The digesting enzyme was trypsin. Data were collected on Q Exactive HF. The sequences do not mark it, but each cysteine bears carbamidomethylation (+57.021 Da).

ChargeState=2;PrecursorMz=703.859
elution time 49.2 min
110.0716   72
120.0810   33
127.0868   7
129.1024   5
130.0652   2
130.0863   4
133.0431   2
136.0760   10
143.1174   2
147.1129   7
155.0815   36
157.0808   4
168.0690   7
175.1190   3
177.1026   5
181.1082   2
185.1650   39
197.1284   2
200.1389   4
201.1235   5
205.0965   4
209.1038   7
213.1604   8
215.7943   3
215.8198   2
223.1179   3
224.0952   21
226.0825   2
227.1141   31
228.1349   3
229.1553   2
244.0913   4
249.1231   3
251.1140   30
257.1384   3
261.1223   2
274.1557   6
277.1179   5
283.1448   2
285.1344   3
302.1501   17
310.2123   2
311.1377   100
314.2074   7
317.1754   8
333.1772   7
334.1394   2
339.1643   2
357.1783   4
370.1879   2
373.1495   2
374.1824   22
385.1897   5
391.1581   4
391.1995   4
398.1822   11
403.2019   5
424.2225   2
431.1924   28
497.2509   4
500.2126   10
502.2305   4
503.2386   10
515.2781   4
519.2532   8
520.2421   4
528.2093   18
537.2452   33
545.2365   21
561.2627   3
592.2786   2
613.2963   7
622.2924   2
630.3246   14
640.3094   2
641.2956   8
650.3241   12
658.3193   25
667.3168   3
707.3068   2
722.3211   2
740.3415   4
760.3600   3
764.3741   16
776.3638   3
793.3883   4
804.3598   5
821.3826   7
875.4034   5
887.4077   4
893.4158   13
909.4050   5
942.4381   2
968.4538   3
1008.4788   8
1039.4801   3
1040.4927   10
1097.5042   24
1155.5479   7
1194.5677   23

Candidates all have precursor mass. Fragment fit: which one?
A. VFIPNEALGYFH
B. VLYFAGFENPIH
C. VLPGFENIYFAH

C, which is VLPGFENIYFAH. Matched b and y ions stand at 0 for A, 2 for B and 11 for C.

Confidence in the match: 99%
Fragment ions: {"H immonium": 110.0716, "F immonium": 120.0810, "Y immonium": 136.0760, "a2": 185.1650, "y2-H2O": 209.1038, "b2": 213.1604, "y2": 227.1141, "internal PGF": 302.1501, "b3": 310.2123, "internal GFE": 334.1394, "internal ENI-H2O": 339.1643, "internal ENI": 357.1783, "internal FEN-H2O": 373.1495, "y3": 374.1824, "internal FEN": 391.1581, "internal NIY": 391.1995, "internal IYF": 424.2225, "internal PGFE": 431.1924, "internal ENIY": 520.2421, "y4": 537.2452, "internal PGFEN": 545.2365, "y5": 650.3241, "internal PGFENI": 658.3193, "y6": 764.3741, "y7-H2O": 875.4034, "y7": 893.4158, "y8": 1040.4927, "y9": 1097.5042, "y10": 1194.5677}